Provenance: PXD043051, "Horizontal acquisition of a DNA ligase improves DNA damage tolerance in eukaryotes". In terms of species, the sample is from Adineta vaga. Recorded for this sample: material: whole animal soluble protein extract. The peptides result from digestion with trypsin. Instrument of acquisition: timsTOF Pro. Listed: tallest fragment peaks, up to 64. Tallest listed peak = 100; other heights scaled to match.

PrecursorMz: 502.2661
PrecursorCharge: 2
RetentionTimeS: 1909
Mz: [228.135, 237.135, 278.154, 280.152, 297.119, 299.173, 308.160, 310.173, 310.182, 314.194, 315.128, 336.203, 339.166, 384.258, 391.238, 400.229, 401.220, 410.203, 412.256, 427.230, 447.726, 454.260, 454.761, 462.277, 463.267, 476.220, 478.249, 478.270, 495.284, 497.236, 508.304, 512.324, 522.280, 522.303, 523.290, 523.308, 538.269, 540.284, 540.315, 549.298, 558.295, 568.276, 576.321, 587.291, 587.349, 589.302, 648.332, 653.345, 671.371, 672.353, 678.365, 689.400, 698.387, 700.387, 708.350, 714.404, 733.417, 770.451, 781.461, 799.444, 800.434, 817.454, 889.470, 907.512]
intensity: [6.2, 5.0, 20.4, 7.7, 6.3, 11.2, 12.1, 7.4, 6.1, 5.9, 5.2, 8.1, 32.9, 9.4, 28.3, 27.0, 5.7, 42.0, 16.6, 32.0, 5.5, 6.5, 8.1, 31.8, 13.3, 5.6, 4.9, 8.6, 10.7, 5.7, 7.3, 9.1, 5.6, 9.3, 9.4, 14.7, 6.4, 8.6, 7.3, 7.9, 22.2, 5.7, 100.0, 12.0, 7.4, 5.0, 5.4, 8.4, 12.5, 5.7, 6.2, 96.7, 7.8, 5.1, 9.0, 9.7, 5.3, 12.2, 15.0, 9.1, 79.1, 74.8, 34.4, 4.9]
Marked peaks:
  576.321 y(5)
  689.400 y(6)
  800.434 y(7)-NH3
  817.454 y(7)
  410.203 b(4)-H2O
  427.230 QLNA internal
  462.277 y(4)
  391.238 y(3)
  278.154 y(2)
  412.256 LNAL internal
  299.173 LNA internal
  280.152 y(5)-NH3 2+
  297.119 b(3)-H2O
  228.135 LN internal
  315.128 b(3)
Match: GEQLNALMK
Match confidence: 99%
Competing matches: none
Elemental formula: C42H74N12O14S; Calculated monoisotopic mass: 1002.5168 Da; Matched intensity: 54%; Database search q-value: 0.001; Order not fixed by the main ion series: G1-E2, M8-K9